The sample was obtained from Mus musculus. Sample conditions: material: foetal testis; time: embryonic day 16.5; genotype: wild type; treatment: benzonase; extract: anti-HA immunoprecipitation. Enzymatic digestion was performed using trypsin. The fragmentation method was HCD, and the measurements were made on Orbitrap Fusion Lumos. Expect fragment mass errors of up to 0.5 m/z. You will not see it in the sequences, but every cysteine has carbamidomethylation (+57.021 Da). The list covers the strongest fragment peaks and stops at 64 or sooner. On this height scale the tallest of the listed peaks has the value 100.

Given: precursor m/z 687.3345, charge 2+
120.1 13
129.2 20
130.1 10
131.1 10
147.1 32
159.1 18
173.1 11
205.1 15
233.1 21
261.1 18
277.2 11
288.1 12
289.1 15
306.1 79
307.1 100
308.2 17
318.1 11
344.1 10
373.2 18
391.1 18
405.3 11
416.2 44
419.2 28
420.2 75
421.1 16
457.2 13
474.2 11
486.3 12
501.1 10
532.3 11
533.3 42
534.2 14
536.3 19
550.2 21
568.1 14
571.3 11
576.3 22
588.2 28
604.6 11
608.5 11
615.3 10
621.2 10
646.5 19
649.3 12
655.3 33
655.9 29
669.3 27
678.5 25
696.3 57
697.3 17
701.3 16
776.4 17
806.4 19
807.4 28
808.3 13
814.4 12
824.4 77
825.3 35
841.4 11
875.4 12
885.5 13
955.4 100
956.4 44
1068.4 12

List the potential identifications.
- TGM[Oxidation]LMQYLLCK (0.99)

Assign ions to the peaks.
307.1  y2
955.4  y7
306.1  b3
824.4  y6
420.2  y3
696.3  y5
956.4  y7 13C
533.3  y4
825.3  y6 13C
147.1  y1
807.4  y6-NH3
419.2  b4
678.5  p-H2O++
550.2  b5
129.2  y1-H2O
159.1  b2
391.1  a4
697.3  y5 13C
421.1  y3 13C
289.1  y2-H2O or b3-NH3
534.2  y4 13C
808.3  y6-NH3 13C
288.1  b3-H2O
1068.4  y8
841.4  b7
608.5  y9++
532.3  b5-H2O